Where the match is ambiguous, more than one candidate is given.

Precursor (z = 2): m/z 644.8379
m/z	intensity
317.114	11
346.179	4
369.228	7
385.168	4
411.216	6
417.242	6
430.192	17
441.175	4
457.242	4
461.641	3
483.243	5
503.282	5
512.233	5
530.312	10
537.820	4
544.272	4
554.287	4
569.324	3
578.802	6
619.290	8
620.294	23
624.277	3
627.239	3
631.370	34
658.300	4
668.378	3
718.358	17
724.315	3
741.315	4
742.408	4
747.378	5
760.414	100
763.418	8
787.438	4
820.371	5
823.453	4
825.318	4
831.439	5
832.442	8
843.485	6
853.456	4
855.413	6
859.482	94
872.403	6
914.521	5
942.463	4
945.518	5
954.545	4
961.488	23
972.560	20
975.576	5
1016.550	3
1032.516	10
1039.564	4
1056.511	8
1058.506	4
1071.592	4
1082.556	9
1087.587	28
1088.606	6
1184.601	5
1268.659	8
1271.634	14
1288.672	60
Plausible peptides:
- NSDLVETLELR (confidence 99%)
Modified residues: none | Molecular formula: C54H93N15O21 | Mass error: -4.5 ppm | Matched intensity: 56% | Backbone bonds with an ion: 6 of 10 | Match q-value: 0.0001 | Taxon: Periconia digitata | Neutral mass: 1287.661 Da | Order taken from the database: N1-S2, T7-L8, E9-R11
What each peak is: 417.242 -> y3; 631.370 -> y5; 760.414 -> y6; 859.482 -> y7; 972.560 -> y8; 1087.587 -> y9; 317.114 -> b3; 430.192 -> b4; 658.300 -> b6; 742.408 -> y6-H2O; 954.545 -> y8-H2O; 578.802 -> y10-H2O 2+; 512.233 -> b5-NH3; 855.413 -> b8-NH3; 1288.672 -> precursor

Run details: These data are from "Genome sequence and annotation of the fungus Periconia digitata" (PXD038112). The material is from Periconia digitata. The sample: strain: Y3 (CNCM I-4278); material: mycelium. The proteins had been digested by trypsin. Instrument | timsTOF Pro.